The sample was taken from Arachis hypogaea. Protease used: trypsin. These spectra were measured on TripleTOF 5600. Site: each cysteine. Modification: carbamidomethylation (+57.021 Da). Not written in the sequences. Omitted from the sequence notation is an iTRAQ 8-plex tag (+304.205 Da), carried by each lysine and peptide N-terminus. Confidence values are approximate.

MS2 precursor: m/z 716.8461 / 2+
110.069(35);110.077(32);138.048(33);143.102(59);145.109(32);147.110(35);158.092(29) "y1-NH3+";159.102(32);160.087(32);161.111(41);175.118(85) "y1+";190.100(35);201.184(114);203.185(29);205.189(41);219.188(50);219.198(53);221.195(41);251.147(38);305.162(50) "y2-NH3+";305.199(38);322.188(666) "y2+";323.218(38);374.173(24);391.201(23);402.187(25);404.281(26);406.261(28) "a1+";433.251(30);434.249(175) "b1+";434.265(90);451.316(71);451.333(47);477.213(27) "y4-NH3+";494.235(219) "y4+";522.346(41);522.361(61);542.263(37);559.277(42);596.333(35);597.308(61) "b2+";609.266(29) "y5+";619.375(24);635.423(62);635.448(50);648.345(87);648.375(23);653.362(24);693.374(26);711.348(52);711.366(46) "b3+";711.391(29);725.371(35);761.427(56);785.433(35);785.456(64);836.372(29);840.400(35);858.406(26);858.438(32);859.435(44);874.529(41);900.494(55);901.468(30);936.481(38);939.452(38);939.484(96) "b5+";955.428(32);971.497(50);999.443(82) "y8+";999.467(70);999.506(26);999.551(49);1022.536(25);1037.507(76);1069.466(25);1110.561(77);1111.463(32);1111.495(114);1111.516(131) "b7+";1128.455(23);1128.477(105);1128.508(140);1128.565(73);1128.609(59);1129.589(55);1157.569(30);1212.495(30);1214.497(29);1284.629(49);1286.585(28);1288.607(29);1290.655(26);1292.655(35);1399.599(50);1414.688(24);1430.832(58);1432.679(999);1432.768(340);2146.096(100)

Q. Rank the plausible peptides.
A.
1. EYNLDGDFR (high)

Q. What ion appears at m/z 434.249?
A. m/z 434.249: b1+, the first residue (E), charge 1+.

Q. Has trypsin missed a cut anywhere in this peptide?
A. No missed sites.